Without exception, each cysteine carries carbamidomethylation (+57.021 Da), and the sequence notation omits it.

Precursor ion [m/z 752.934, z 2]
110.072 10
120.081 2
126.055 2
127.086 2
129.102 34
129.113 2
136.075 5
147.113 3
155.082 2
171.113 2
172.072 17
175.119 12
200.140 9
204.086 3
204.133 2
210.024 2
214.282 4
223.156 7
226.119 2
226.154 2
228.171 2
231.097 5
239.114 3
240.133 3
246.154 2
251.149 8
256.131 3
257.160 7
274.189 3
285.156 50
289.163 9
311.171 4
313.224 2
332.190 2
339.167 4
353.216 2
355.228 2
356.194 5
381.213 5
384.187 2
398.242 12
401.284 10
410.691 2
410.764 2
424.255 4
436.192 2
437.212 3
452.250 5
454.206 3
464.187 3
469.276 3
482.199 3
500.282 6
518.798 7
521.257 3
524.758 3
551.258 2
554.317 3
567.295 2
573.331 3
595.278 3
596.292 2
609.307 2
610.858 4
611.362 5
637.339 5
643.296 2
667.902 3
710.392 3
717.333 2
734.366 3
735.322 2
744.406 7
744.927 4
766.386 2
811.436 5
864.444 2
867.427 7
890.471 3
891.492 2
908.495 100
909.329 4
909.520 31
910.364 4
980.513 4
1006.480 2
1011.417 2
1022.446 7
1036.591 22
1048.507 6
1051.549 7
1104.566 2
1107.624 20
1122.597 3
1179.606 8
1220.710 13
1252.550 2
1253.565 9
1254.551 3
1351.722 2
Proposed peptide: NGLLAKPTHGDIIR, probability 99%
Chemical formula: C66H113N21O19
Calculated mass: 1503.8522 Da
Matched intensity: 52%
Backbone bonds with an ion: 10 of 13
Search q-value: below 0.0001
Neutral mass: 1503.853 Da
Order taken from the database: N1-G2, G10-D11
Explained peaks: Imm-H (110.072) | Imm-R (129.113) | internal-GL (171.113) | b_2+ (172.072) | y_1+ (175.119) | internal-AK (200.140) | internal-KP (226.154) | internal-TH (239.114) | a_3+ (257.160) | b_3+ (285.156) | internal-LAK (313.224) | b_4-NH3+ (381.213) | b_4+ (398.242) | y_3+ (401.284) | b_5-NH3+ (452.250) | b_5+ (469.276) | y_9++ (518.798) | y_10++ (554.317) | y_5+ (573.331) | y_11++ (610.858) | y_11++ isotope (611.362) | y_6+ (710.392) | y_7+ (811.436) | y_8+ (908.495) | y_9+ (1036.591) | b_11+ (1104.566) | y_10+ (1107.624) | y_11+ (1220.710)

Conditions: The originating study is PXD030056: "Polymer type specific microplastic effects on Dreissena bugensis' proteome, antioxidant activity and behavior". The sample was obtained from Dreissena rostriformis bugensis. Sample details: material: digestive gland. Cleavage enzyme: trypsin. Mass spectrometer: Q Exactive HF-X.